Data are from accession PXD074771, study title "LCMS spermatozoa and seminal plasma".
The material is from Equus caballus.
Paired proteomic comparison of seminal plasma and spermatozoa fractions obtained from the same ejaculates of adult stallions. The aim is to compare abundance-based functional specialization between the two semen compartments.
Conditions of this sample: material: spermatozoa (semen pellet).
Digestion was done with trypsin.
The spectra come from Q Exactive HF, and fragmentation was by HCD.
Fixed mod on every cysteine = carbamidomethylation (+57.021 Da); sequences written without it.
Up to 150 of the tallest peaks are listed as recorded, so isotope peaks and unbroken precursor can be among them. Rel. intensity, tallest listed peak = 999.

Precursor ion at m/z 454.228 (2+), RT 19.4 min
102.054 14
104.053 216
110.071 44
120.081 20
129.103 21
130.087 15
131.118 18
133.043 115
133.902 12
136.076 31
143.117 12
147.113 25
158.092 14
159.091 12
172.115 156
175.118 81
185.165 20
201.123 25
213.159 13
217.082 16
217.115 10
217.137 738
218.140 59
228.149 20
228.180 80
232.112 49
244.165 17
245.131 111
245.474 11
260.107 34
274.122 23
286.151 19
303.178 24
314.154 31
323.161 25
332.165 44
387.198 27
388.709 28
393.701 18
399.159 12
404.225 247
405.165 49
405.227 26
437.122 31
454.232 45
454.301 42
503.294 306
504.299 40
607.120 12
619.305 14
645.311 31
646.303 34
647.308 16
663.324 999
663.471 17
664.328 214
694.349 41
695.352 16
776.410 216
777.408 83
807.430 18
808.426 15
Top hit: MLCVTQR (confidence 99%)
Matched intensity: 82%
Backbone bonds with an ion: 6 of 6
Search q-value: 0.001
Protein: Zona pellucida binding protein (ZPBP, A0A3Q2GWC0)
Taxon: Equus caballus
Peptide ends: one end was not made by the enzyme
Labelled peaks: imm(M) at 104.053, imm(C(cam)) at 133.043, y1-NH3+ at 158.092, y1+ at 175.118, int VT at 201.123, a2+ at 217.137, a2+ isotope at 218.140, int CV-CO at 232.112, b2+ at 245.131, int CV at 260.107, int LC at 274.122, y2-NH3+ at 286.151, y2+ at 303.178, y5-H2O++ at 323.161, y5++ at 332.165, y3-NH3+ at 387.198, y6++ at 388.709, y3+ at 404.225, b3+ at 405.165, y3+ isotope at 405.227, y4+ at 503.294, y4+ isotope at 504.299, y5-H2O+ at 645.311, y5-NH3+ at 646.303, y5-NH3+ isotope at 647.308, y5+ at 663.324, y5+ isotope at 664.328, y6+ at 776.410, y6+ isotope at 777.408